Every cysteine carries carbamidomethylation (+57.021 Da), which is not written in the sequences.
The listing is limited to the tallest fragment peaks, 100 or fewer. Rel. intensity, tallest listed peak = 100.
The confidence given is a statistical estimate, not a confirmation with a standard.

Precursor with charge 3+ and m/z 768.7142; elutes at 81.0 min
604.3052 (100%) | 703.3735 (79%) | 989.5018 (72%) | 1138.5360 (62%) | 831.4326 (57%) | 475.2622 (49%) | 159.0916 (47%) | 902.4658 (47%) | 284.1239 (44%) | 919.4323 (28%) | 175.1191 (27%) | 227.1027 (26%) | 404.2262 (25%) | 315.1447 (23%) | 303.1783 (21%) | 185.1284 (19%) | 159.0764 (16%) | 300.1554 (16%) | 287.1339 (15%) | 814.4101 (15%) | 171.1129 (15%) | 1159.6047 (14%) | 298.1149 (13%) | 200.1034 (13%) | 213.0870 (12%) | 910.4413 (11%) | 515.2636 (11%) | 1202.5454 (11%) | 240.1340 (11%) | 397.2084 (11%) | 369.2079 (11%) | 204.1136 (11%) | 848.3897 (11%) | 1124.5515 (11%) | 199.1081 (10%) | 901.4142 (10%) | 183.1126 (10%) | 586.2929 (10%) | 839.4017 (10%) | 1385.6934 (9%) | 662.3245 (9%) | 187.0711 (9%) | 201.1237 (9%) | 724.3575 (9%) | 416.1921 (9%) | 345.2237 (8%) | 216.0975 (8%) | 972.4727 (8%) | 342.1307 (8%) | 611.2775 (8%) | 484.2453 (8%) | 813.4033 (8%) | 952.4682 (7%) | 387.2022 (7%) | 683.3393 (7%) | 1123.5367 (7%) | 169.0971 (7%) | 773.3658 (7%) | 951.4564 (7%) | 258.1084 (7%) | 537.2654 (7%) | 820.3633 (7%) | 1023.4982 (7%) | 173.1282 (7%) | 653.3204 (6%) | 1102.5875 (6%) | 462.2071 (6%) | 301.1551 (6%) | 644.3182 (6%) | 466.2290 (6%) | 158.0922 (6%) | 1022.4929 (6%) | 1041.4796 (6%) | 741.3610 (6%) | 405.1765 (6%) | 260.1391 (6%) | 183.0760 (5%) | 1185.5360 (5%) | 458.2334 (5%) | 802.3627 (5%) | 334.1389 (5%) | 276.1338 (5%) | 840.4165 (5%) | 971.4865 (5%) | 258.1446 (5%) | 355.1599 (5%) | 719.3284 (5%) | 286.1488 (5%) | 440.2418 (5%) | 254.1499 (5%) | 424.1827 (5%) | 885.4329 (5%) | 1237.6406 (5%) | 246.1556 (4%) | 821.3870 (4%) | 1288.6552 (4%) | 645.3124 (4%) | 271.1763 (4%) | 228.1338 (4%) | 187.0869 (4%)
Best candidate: VTWQFGEAPEGLSAQVEATGAR
How sure: 0.99
Share of listed intensity explained: 73%
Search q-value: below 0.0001
Observed mass: 2303.121 Da
Fragment annotation: 175.1191 = y1; 246.1556 = y2; 303.1783 = y3; 404.2262 = y4; 475.2622 = y5; 604.3052 = y6; 703.3735 = y7; 831.4326 = y8; 902.4658 = y9; 989.5018 = y10; 1102.5875 = y11; 1159.6047 = y12; 1288.6552 = y13; 1385.6934 = y14; 201.1237 = b2; 387.2022 = b3; 515.2636 = b4; 662.3245 = b5; 848.3897 = b7; 919.4323 = b8; 1202.5454 = b11; 158.0922 = y1-NH3; 286.1488 = y3-NH3; 458.2334 = y5-NH3; 586.2929 = y6-H2O; 814.4101 = y8-NH3; 885.4329 = y9-NH3; 971.4865 = y10-H2O; 972.4727 = y10-NH3; 183.1126 = b2-H2O; 644.3182 = b5-H2O; 901.4142 = b8-H2O; 1185.5360 = b11-NH3; 173.1282 = a2; 159.0764 = internal SA; 169.0971 = internal AP; 171.1129 = internal GL; 187.0711 = internal GE; 199.1081 = internal PE-CO; 200.1034 = internal AQ; 227.1027 = internal PE; 228.1338 = internal QV; 240.1340 = internal GLS-H2O; 258.1084 = internal GEA; 258.1446 = internal GLS; 276.1338 = internal QF; 284.1239 = internal PEG; 287.1339 = internal SAQ; 300.1554 = internal EGL; 315.1447 = internal WQ; 334.1389 = internal FGE; 355.1599 = internal GEAP; 397.2084 = internal PEGL; 405.1765 = internal FGEA; 416.1921 = internal TWQ; 159.0916 = Imm-W

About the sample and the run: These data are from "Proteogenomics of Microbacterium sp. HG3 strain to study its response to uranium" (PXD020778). This one is from Microbacterium sp. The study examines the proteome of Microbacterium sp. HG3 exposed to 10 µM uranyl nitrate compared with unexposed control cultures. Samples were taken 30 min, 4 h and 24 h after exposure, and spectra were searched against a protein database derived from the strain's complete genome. Sample conditions: strain: HG3. The sample was digested using trypsin. The mass spectrometer was Q Exactive HF.